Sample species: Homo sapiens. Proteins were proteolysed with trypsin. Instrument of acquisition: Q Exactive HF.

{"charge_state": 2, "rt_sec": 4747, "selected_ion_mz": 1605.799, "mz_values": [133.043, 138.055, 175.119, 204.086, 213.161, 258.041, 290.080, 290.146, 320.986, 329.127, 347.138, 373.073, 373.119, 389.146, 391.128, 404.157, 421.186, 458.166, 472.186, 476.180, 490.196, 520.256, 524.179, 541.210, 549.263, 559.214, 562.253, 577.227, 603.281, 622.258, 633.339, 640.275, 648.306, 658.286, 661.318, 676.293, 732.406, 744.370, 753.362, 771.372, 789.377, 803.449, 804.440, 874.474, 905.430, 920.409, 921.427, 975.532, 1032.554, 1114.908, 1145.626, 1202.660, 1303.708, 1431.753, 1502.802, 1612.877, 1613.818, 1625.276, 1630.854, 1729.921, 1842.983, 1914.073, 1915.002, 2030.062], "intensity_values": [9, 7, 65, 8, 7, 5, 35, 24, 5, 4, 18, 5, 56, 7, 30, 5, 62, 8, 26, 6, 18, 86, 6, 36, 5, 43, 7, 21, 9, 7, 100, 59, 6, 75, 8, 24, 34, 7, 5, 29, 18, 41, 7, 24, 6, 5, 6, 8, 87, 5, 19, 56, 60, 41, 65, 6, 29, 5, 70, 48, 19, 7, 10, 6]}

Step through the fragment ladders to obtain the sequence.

The precursor, m/z 1605.799 with charge state 2+, has neutral mass 3209.583 Da.

Stepping through the y ions from the C-terminus, beginning from water plus a proton (19.018):
y1 175.119: +156.101 = R
y2 290.146: +115.027 = D
y3 421.186: +131.040 = M
y4 520.256: +99.070 = V
y5 633.339: +113.083 = L/I
y6 732.406: +99.067 = V
y7 803.449: +71.043 = A
y8 874.474: +71.025 = A
y9 975.532: +101.058 = T
y10 1032.554: +57.022 = G
y11 1145.626: +113.072 = L/I
y12 1202.660: +57.034 = G
y13 1303.708: +101.048 = T
y14 1431.753: +128.045 = Q
y15 1502.802: +71.049 = A
y16 1630.854: +128.052 = Q
y17 1729.921: +99.067 = V
Mass difference, last y ion to MH+: 1480.67 = residues not identified by this step

b series, N-terminal residue first, counted from a proton (1.007):
b(n) 347.138: +346.131 = residues not identified by this step
b(n) 476.180: +129.042 = E
b(n) 577.227: +101.047 = T
b(n) 676.293: +99.066 = V
b(n) 789.377: +113.084 = L/I
b(n) 920.409: +131.032 = M

Between the cleavages of b 920.409 and y 1729.921, by the precursor mass: 561.27 = residues not identified by this step

Reading, N- to C-terminus: {346.131}ETVLM{561.27}VQAQTGLGTAAVLVMDR (unresolved stretches are given as masses). Leu and Ile weigh the same, so both are written L.

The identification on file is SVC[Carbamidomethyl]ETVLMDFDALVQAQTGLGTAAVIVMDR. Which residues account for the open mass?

Gap 346.131 -> SVC[Carbamidomethyl] (346.131)
Gap 561.27 -> DFDAL (561.243)
Calculated mass 3209.577 Da; observed 3209.583 Da.

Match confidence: confident
Fragment annotation: [(133.04, "immonium C(cam)"), (175.12, "y1"), (213.16, "int VL"), (290.08, "int C[Carbamidomethyl]E"), (290.15, "y2"), (329.13, "b3-H2O"), (347.14, "b3"), (373.12, "int C[Carbamidomethyl]ET-H2O"), (389.15, "int VC[Carbamidomethyl]E"), (391.13, "int C[Carbamidomethyl]ET"), (404.16, "y3-NH3"), (421.19, "y3"), (458.17, "b4-H2O"), (476.18, "b4"), (490.20, "int VC[Carbamidomethyl]ET"), (520.26, "y4"), (559.21, "b5-H2O"), (577.23, "b5"), (633.34, "y5"), (648.31, "a6"), (658.29, "b6-H2O"), (676.29, "b6"), (732.41, "y6"), (771.37, "b7-H2O"), (789.38, "b7"), (803.45, "y7"), (874.47, "y8"), (920.41, "b8"), (975.53, "y9"), (1032.55, "y10"), (1145.63, "y11"), (1202.66, "y12"), (1303.71, "y13"), (1431.75, "y14"), (1502.80, "y15"), (1612.88, "y16-H2O"), (1613.82, "y16-NH3"), (1630.85, "y16"), (1729.92, "y17"), (1842.98, "y18"), (1914.07, "y19")]